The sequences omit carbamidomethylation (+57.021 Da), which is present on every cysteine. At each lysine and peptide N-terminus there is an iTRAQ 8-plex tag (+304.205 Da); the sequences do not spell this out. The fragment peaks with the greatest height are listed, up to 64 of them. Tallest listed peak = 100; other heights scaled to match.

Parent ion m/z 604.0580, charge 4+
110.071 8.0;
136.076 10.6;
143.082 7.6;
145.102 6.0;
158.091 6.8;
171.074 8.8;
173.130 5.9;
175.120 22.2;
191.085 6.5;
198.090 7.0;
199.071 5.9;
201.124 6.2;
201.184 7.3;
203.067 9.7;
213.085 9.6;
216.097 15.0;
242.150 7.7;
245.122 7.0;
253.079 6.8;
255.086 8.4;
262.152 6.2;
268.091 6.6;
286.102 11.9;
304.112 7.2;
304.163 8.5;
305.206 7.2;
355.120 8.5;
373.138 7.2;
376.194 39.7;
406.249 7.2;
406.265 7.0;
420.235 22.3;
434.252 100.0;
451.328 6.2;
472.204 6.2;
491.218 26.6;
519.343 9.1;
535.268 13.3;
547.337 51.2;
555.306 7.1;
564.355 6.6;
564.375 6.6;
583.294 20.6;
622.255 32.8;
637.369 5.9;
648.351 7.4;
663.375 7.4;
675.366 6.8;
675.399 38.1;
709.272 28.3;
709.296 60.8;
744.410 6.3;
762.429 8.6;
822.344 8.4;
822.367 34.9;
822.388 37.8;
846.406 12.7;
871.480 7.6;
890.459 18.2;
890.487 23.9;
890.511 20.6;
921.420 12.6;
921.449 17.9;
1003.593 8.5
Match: ELQSQISDTSVVLSMDNSR
Conf.: very strong, 99%
Calculated mass: 2412.2109 Da; Error: -3.3 ppm; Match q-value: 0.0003; Order not fixed by the main ion series: S7-V11
Peaks accounted for: 175.12 = y1+, 262.15 = y2+, 376.19 = y3+, 491.22 = y4+, 622.26 = y5+, 709.30 = y6+, 822.39 = y7+, 921.45 = y8+, 434.25 = b1+, 547.34 = b2+, 675.40 = b3+, 762.43 = b4+, 890.49 = b5+, 1003.59 = b6+, 158.09 = y1-NH3+, 245.12 = y2-NH3+, 744.41 = b4-H2O+, 406.27 = a1+, 519.34 = a2+, 173.13 = internal IS-CO, 198.09 = internal QS-H2O, 201.12 = internal IS, 203.07 = internal SD, 216.10 = internal QS, 242.15 = internal LQ, 286.10 = internal SDT-H2O, 304.11 = internal SDT

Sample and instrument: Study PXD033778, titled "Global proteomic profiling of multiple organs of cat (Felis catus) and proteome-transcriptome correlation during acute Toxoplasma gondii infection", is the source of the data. The biological material was derived from Felis catus. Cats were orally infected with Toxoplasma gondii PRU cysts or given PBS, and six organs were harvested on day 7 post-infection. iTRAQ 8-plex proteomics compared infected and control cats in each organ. Sample details: time: 7 days post-infection. Digestion was done with trypsin. MS instrument: TripleTOF 5600.